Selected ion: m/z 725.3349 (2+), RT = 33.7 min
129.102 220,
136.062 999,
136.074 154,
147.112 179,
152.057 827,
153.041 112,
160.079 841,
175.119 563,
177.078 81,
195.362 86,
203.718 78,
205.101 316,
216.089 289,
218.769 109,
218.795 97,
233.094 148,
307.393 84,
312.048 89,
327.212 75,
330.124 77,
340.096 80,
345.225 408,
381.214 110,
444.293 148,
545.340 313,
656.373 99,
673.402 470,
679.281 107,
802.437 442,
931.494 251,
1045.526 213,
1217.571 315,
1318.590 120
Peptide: MTGDNEEQTVGIR
Confidence in the match: confident
Modifications: none | Chemical formula: C57H96N18O24S | Calculated mass: 1448.6566 Da | Error: -0.9 ppm | Matched intensity: 44% | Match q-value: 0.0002 | Protein's organism: Proteus mirabilis | Precursor neutral mass: 1448.655 Da | Cleavage: one end was not made by the enzyme | Order not fixed by the main ion series: M1-T2, G3-D4, G11-I12
Annotated peaks: y(1) = 175.119 | y(6) = 673.402 | y(7) = 802.437 | y(3) = 345.225 | a(2) = 205.101 | y(11) = 1217.571 | y(5) = 545.340 | y(8) = 931.494 | y(9) = 1045.526 | y(4) = 444.293 | b(2) = 233.094 | y(6)-17 = 656.373 | y(3)-18 = 327.212

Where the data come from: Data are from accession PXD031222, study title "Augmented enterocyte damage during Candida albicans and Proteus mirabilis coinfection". Species in the dataset: Candida albicans and Proteus mirabilis HI4320. The sample: strain: HI4320; medium: KBM cell culture medium; treatment: none (unconditioned medium); time: 5 h. Cleavage enzyme: trypsin. Instrument of acquisition: Q Exactive HF.